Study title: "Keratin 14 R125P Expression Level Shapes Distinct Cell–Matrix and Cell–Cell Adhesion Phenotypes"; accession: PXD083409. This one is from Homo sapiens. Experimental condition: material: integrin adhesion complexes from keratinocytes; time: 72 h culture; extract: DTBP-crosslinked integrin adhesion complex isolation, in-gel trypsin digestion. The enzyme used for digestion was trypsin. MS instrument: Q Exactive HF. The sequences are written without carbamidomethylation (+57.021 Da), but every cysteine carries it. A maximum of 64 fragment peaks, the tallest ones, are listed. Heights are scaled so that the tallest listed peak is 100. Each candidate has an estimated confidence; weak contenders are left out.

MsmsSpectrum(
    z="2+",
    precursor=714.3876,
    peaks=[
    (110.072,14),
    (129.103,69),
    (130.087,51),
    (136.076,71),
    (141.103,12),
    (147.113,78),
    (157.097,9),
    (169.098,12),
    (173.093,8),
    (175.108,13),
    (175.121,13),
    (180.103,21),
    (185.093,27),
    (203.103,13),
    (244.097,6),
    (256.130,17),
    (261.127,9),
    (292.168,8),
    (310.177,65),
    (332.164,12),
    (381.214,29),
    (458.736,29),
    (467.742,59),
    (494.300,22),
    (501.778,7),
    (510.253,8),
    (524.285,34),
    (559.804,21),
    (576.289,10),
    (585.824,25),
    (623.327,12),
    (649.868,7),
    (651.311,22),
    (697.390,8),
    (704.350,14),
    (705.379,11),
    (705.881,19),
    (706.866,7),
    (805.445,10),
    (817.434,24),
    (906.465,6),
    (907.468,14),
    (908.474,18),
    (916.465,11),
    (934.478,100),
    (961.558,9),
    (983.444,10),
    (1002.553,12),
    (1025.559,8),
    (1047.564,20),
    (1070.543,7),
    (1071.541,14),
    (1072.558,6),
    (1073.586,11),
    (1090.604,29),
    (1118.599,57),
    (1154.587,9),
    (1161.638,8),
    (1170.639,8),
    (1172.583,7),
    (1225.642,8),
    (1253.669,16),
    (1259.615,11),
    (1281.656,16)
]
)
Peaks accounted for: 147.11 y1 +K, 310.18 y2 +Y, 381.21 y3 +A, 494.30 y4 +I, 805.45 y7 +PVD, 649.87 y11++, 623.33 b5, 934.48 b8 +PVD, 467.74 b8++, 1047.56 b9 +I, 524.29 b9++, 1118.60 b10 +A, 559.80 b10++, 1281.66 b11 +Y, 129.10 y1-H2O, 130.09 y1-NH3, 292.17 y2-H2O, 916.47 b8-H2O, 458.74 b8-H2O++, 1090.60 a10, 1253.67 a11, 705.38 p-H2O++, 705.88 p-NH3++, 110.07 imm H, 136.08 imm Y
Putative IDs:
#1 ESHRLPVDIAYK	0.99
Modified residues: none | Calculated mass: 1426.7569 Da | Matched intensity: 65% | Backbone bonds with an ion: 6 of 11 | Protein's organism: Homo sapiens | Residues whose order the peaks leave open: S2-L5, P6-D8